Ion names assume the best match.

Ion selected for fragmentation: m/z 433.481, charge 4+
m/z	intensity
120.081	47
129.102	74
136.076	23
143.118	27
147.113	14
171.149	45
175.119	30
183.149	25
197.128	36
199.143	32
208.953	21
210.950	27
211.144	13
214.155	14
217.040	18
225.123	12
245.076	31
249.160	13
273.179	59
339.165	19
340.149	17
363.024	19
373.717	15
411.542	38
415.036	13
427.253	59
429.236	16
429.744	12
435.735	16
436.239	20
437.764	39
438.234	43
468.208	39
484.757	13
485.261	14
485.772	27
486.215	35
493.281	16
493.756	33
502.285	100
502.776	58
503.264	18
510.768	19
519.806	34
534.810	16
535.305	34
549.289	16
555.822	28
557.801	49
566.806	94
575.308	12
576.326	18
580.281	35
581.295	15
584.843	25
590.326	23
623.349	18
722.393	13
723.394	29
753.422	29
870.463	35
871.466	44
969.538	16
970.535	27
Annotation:
y1 +K	147.11
y7²⁺	437.76
y8²⁺ +E	502.29
y9²⁺ +E	566.81
y10²⁺ +L	623.35
b4	486.22
y1-H2O	129.10
y8-H2O²⁺	493.28
y9-H2O²⁺	557.80
b2-NH3	225.12
b3-H2O	339.17
b3-NH3	340.15
b4-H2O	468.21
b5-H2O	581.30
a2	214.16
Ranked matches:
  QIDELEETNRSLRK - 90%
Modified residues: none; Intensity explained: 30%; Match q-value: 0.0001; Source protein: Filamin A-interacting protein 1-like (Filip1l, Q6P6L0); Order not shown by the fragments: Q1-E4, T8-R13

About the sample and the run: Biological source: Mus musculus. Experimental condition: strain: NRAS-mutated mouse melanoma cells; material: cultured melanoma cells; medium: HAM F-12 with 10% fetal bovine serum; extract: anti-ARAF immunoprecipitation, on-bead tryptic digest. Protease for the digest: trypsin. The instrument was Q Exactive HF-X, and the fragmentation method was HCD.